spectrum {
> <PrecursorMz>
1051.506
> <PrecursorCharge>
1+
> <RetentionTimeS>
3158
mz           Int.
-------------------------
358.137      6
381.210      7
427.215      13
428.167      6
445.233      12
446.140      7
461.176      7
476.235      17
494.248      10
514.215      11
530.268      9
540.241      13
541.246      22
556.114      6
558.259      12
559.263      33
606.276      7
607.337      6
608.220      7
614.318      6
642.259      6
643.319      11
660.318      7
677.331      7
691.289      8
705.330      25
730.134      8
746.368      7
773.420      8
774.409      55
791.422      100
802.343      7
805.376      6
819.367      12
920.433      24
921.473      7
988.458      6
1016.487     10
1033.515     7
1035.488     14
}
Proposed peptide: MEPSIFNTL [very high, 99%]
Elemental formula: C47H74N10O15S
Matched intensity: 60%
Bond coverage: 7 of 8
Protein match: Negative elongation factor C/D (NELFCD, Q8IXH7)
Taxon: Homo sapiens
Residues whose order the peaks leave open: M1-E2
Assignments: y7 at 791.422, y7-NH3 at 774.409, b6 at 705.330, b8 at 920.433, y4-H2O at 476.235, b5-H2O at 540.241, EPSI internal at 427.215, b5 at 558.259, b7 at 819.367, y4 at 494.248, a5 at 530.268, y7-H2O at 773.420, b7-NH3 at 802.343, prec-H2O at 1033.515, y6-NH3 at 677.331, y5 at 607.337, b3 at 358.137

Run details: Source species: Homo sapiens. Pleural effusion cells lysed; HLA class I complexes immunoprecipitated with W6/32 on Protein A resin, eluted with 10% acetic acid, filtered through a 5 kDa cutoff; Evosep One Whisper 20 SPD, timsTOF Pro 2 DDA with iRT peptides. Recorded for this sample: material: pleural effusion cells; clinical group: epithelioid malignant pleural mesothelioma; extract: HLA class I peptides (W6/32 immunoprecipitation). No protease step here; the peptides were measured undigested. MS used: Bruker Daltonics timsTOF series.